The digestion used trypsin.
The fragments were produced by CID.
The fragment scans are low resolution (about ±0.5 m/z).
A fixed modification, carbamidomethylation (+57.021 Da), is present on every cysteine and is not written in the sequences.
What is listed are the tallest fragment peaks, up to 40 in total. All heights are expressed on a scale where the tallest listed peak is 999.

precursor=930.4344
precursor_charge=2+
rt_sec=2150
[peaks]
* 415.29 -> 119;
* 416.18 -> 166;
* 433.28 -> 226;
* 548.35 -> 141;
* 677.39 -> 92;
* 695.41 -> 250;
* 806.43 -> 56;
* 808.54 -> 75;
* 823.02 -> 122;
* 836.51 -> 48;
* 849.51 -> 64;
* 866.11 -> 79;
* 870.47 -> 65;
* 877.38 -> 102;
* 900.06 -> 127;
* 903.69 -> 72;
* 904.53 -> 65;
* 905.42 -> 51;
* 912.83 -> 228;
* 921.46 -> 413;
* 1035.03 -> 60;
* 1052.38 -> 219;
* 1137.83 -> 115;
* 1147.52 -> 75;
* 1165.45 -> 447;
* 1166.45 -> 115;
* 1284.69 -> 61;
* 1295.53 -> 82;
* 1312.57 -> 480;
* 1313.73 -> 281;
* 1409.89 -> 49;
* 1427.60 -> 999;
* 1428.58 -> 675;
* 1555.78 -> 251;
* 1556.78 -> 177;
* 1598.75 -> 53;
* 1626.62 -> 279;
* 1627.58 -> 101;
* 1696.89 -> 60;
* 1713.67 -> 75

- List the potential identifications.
  AGSFGTREDMLFDQASK
Reliability: 99%
Could also be: none

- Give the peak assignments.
  y4	433.28
y5	548.35
y6	695.41
y7	808.54
y14^2+	823.02
b7	677.39
b8	806.43
b10	1052.38
b11	1165.45
b12	1312.57
b13	1427.60
b14	1555.78
b15	1626.62
y4-18	415.29
y4-17	416.18
b11-18	1147.52
b12-17	1295.53
b13-18	1409.89
b16-17	1696.89
a12	1284.69
a15	1598.75
b11 iso1	1166.45
b12 iso1	1313.73
b13 iso1	1428.58
b14 iso1	1556.78
b15 iso1	1627.58

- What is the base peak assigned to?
  For m/z 1427.60, the assignment is b13: the first 13 residues (AGSFGTREDMLFD), charge 1+.

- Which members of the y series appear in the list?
  y4, y5, y6, y7 and y14.